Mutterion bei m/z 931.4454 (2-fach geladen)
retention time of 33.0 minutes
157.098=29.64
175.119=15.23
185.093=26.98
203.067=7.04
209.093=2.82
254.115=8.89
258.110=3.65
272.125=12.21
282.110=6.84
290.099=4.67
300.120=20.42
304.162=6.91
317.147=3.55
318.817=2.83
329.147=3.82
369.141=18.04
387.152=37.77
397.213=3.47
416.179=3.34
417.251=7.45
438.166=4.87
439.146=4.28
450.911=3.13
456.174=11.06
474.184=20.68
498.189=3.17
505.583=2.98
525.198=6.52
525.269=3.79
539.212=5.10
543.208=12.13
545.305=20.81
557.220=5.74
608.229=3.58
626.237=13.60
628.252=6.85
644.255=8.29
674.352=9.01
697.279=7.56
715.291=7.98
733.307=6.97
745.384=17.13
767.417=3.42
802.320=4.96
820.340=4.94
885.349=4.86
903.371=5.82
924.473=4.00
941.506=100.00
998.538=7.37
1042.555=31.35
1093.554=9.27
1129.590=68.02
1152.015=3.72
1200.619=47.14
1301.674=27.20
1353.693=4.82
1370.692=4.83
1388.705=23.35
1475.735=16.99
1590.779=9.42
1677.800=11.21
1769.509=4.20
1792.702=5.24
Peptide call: SPSDSSTASTPVAEQIER
Estimated confidence: secure
Other candidates: none
Modified residues: none | Precursor mass error: +3.3 ppm | Share of listed intensity explained: 84% | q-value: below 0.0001 | Source protein: Drebrin (DBN1, Q16643) | Species: Homo sapiens | Order not shown by the fragments: S1-P2, P11-V12
Peak identities: y8 941.506, y10 1129.590, y11 1200.619, b4 387.152, y9 1042.555, a2 157.098, y12 1301.674, b2 185.093, y13 1388.705, y4 545.305, b5 474.184, PSD internal 300.120, b4-H2O 369.141, y6 745.384, y14 1475.735, y1 175.119, b3 272.125, b6-H2O 543.208, y16 1677.800, b5-H2O 456.174, y15 1590.779, y5 674.352, b3-H2O 254.115, b7-H2O 644.255, b8-H2O 715.291, y3 417.251, SD internal 203.067, b8 733.307, y2 304.162, PSD-H2O internal 282.110, b10-H2O 903.371, b9-H2O 802.320, b9 820.340, y13-H2O 1370.692, SDS internal 290.099, y8-NH3 924.473, AEQ internal 329.147, PVAEQ internal 525.269, EQ internal 258.110

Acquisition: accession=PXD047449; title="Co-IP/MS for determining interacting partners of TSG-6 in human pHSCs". Sample: Homo sapiens. Proteolytic enzyme: trypsin. Data were collected with HCD fragmentation on Orbitrap Fusion.